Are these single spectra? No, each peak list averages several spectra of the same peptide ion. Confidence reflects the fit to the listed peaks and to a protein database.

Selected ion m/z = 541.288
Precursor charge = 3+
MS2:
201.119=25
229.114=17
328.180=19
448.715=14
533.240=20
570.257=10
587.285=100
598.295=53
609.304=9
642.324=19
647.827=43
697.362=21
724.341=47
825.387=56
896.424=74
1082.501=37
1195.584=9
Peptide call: DLVVLWATHPWER (prob. 0.99)
Theoretical neutral mass: 1620.8413 Da
Annotation: a(2) = 201.119; b(2) = 229.114; b(3) = 328.180; y(7)++ = 448.715; y(8)-NH3++ = 533.240; y(4)-NH3 = 570.257; y(4) = 587.285; y(9)++ = 598.295; y(10)++ = 647.827; y(11)++ = 697.362; y(5) = 724.341; y(6) = 825.387; y(7) = 896.424; y(8) = 1082.501; y(9) = 1195.584

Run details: Sample source (organism): Zea mays. These are CID spectra.